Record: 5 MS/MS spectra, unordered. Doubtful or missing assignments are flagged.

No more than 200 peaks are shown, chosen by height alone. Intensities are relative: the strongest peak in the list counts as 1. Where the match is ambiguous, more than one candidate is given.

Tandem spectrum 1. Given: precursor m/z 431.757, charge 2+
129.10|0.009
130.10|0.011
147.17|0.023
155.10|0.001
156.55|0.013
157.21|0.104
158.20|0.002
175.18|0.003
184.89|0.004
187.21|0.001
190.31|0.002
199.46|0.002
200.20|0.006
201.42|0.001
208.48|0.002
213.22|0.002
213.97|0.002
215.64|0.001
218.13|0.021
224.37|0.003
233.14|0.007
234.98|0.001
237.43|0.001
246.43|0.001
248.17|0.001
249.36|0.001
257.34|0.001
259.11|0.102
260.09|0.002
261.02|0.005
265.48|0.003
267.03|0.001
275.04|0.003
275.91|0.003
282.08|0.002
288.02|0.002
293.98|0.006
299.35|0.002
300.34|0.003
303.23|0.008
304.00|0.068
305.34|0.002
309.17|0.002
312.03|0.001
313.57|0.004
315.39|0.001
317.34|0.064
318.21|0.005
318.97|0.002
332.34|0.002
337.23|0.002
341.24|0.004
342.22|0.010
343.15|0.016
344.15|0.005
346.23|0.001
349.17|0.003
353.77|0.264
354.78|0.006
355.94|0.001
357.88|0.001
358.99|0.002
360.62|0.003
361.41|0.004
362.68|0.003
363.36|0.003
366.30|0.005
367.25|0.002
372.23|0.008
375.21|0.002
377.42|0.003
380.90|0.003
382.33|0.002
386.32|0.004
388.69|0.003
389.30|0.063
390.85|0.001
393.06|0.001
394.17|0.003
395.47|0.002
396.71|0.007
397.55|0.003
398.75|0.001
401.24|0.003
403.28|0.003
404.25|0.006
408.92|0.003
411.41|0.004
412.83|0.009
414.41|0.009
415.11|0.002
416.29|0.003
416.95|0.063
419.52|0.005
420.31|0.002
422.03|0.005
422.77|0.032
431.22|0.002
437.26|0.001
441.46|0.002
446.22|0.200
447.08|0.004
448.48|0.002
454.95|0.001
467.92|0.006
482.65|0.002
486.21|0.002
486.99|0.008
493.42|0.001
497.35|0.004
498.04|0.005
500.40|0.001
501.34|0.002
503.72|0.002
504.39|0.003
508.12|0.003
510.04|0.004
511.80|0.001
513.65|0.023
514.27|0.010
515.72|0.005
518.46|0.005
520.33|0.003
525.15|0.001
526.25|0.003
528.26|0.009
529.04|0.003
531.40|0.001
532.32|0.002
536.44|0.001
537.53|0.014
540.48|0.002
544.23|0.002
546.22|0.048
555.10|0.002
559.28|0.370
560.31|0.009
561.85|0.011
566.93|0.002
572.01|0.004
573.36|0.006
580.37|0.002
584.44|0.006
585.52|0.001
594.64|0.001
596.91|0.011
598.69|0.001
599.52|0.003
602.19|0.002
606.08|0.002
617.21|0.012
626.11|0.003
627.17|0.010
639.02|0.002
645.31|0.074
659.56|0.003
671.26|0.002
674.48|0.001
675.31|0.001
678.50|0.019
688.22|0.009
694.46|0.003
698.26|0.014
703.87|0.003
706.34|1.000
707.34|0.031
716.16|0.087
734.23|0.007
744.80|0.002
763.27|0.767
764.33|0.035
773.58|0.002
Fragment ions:
  147.17 y(1) +K
  218.13 y(2) +A
  317.34 y(3) +V
  446.22 y(4) +E
  559.28 y(5) +L
  706.34 y(6) +F
  353.77 y(6) 2+
  763.27 y(7) +G
  157.21 b(2) +VG
  304.00 b(3) +F
  416.95 b(4) +L
  546.22 b(5) +E
  645.31 b(6) +V
  716.16 b(7) +A
  389.30 a(4)
  422.77 parent-H2O 2+
  447.08 y(4) 13C
  560.31 y(5) 13C
  707.34 y(6) 13C
  764.33 y(7) 13C
Possible identities:
  VGFLEVAK, probability 0.98

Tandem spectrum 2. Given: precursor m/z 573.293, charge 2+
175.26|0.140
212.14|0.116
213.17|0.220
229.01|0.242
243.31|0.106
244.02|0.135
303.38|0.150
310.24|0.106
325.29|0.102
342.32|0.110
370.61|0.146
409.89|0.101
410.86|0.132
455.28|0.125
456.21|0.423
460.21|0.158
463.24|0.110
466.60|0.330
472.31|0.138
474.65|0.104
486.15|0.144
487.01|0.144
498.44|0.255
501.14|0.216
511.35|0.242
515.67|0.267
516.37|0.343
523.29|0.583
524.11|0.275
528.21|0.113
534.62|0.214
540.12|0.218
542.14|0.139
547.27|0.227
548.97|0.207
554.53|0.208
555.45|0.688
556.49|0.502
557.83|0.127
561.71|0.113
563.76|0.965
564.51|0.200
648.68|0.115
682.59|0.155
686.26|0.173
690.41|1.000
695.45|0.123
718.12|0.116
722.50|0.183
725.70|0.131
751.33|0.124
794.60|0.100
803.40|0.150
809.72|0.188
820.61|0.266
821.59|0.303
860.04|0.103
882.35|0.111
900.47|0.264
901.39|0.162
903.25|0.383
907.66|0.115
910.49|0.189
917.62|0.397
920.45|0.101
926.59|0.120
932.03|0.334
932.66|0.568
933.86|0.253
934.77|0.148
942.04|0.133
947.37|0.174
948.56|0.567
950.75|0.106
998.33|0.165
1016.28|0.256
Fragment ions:
  175.26 y(1) +R
  460.21 y(4) +TIA
  690.41 y(6) +DD
  803.40 y(7) +L
  917.62 y(9) +GG
  229.01 b(2) +DL
  456.21 b(5) +GGL
  686.26 b(7) +DD
  900.47 b(9) +TI
  325.29 b(4)-H2O
  882.35 b(9)-H2O
  564.51 parent-H2O 2+
  901.39 b(9) 13C
Possible identities:
  DLGGLDDTIAR, probability 0.98

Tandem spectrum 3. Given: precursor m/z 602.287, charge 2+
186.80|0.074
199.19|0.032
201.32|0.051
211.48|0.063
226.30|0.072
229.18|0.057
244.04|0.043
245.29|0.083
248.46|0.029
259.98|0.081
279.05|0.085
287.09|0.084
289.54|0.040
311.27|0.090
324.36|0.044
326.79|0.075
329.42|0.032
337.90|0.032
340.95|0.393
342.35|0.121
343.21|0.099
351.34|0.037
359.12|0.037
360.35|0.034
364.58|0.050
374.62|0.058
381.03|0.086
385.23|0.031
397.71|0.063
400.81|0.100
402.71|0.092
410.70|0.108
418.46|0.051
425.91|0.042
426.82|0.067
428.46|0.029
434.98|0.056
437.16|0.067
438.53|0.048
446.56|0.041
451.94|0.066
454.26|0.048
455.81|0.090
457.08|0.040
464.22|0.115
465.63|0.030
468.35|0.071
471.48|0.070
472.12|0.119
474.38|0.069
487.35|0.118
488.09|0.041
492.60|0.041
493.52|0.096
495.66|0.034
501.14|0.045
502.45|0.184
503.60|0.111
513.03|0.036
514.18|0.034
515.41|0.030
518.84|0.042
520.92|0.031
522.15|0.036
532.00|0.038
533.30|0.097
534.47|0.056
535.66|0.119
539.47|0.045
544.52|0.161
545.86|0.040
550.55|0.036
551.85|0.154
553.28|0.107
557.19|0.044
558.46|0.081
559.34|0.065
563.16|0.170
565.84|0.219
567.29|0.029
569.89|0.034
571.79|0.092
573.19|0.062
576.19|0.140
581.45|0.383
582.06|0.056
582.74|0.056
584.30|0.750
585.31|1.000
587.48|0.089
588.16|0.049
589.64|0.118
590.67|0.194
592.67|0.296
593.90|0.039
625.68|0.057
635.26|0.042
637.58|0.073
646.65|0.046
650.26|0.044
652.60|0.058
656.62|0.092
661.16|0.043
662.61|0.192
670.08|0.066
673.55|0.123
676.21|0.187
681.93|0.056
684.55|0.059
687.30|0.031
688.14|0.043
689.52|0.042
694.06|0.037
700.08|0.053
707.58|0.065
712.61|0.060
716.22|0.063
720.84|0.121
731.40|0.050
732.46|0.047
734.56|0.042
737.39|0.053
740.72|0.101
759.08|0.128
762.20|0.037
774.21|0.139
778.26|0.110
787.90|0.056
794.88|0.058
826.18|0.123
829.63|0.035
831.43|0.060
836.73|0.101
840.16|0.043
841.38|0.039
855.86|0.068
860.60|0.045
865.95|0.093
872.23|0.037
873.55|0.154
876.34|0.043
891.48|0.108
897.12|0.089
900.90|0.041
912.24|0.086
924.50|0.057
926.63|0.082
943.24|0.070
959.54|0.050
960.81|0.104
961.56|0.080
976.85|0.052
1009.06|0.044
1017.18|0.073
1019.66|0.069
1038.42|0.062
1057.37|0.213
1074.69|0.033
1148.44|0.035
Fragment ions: none
Possible identities: unknown

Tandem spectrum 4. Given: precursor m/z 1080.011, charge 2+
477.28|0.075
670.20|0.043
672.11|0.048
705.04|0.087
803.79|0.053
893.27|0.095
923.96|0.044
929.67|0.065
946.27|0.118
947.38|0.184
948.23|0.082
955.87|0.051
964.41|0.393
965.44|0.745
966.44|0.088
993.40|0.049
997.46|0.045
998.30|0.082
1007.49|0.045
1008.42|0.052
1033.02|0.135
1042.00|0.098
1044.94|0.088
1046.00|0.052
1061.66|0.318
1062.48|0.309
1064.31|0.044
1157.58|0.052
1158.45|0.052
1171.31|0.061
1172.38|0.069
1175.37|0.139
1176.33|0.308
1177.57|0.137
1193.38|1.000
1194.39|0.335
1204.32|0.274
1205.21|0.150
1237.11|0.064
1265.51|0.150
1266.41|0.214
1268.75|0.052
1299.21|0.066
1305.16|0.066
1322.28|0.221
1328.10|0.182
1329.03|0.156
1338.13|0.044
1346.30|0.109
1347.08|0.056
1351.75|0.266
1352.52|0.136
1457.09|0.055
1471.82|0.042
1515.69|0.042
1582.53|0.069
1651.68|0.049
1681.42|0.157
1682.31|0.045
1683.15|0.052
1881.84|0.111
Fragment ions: none
Possible identities: none found

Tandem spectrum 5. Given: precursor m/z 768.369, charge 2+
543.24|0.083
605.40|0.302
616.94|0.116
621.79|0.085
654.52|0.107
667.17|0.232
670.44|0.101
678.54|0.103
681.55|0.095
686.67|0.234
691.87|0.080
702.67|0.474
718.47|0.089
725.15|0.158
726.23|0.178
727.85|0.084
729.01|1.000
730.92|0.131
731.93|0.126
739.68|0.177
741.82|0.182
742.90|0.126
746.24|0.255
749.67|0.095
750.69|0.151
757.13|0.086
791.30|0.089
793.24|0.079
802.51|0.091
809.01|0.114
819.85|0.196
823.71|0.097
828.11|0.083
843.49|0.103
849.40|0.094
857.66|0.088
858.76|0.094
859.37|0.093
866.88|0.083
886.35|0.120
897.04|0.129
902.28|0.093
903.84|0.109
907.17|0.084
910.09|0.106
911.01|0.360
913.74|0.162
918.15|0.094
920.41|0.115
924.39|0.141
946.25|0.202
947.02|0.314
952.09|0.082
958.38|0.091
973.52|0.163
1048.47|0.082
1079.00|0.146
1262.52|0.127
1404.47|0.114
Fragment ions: none
Possible identities: not identified

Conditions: The sample comes from Oryza sativa. Digested with trypsin. Measured on LTQ Orbitrap. Low-resolution MS/MS; allow 0.5 m/z on fragment masses.